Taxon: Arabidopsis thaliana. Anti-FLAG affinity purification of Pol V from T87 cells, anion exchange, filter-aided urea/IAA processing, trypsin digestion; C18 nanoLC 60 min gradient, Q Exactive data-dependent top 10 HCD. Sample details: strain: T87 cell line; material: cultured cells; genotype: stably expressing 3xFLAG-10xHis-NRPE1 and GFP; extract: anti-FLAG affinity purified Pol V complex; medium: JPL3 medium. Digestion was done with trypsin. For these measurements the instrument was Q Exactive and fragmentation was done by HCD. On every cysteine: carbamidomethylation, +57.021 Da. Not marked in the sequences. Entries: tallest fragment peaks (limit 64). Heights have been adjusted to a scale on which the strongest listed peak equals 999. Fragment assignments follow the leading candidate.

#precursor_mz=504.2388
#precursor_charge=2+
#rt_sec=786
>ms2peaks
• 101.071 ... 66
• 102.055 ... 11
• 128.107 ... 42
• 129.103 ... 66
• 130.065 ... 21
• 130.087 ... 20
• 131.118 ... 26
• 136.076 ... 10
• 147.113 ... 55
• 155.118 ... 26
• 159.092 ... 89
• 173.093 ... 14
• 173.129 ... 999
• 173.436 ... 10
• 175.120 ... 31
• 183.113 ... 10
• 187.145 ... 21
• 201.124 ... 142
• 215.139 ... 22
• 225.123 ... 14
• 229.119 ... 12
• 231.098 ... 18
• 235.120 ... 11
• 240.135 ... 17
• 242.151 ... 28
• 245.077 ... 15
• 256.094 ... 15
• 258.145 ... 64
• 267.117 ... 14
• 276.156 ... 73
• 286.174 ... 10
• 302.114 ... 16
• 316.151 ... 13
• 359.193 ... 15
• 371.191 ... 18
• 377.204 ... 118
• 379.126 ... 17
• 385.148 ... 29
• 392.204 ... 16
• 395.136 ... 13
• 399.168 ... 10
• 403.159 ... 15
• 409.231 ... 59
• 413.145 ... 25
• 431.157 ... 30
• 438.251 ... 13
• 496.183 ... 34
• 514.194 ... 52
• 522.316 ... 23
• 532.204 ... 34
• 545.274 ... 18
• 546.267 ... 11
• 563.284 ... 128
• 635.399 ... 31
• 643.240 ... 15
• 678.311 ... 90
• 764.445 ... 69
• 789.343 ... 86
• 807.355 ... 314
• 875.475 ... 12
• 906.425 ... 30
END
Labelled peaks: 147.113 y1+ +K, 276.156 y2+ +E, 377.204 y3+ +T, 563.284 y4+ +W, 678.311 y5+ +D, 807.355 y6+ +E, 906.425 y7+ +V, 201.124 b2+ +TV, 129.103 y1-H2O+, 130.087 y1-NH3+, 258.145 y2-H2O+, 359.193 y3-H2O+, 545.274 y4-H2O+, 789.343 y6-H2O+, 183.113 b2-H2O+, 173.129 a2+, 229.119 int VE, 231.098 int TE, 245.077 int ED, 302.114 int DW, 413.145 int EDW-H2O, 431.157 int EDW, 532.204 int EDWT, 102.055 imm E, 159.092 imm W
Peptide call: TVEDWTEK (very high)
Chemical formula: C44H66N10O17 | Mass error: +2.3 ppm | Explained intensity: 75% | Backbone bonds with an ion: 7 of 7 | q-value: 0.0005 | Protein match: Thioredoxin H3 (TRX3, Q42403) | Order not shown by the fragments: none